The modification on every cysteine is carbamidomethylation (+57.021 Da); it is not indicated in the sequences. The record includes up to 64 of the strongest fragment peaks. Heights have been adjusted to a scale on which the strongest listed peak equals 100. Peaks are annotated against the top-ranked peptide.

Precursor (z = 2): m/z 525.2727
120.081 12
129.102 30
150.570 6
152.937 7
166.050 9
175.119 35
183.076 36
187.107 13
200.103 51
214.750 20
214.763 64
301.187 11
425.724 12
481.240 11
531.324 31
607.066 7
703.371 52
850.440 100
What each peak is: 175.12 -> y1, 531.32 -> y4, 703.37 -> y6, 850.44 -> y7, 425.72 -> y7++, 200.10 -> b2, 481.24 -> y8-NH3++, 183.08 -> b2-NH3, 120.08 -> Imm-F
Best candidate: AQFGDEVKR
Estimated confidence: almost certain, 99%
PTMs: none; Elemental formula: C45H72N14O15; Calculated monoisotopic mass: 1048.5302 Da; Explained intensity: 67%; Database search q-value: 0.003; Order not shown by the fragments: A1-Q2, G4-D5, E6-K8

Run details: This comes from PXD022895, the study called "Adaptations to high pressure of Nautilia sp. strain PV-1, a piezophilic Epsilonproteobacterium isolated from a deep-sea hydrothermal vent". This one is from Nautilia sp. PV-1. Recorded for this sample: strain: PV-1; material: cells; genome: NZ_CP026530. Digestion protease: trypsin. The mass spectrometer was Q Exactive HF.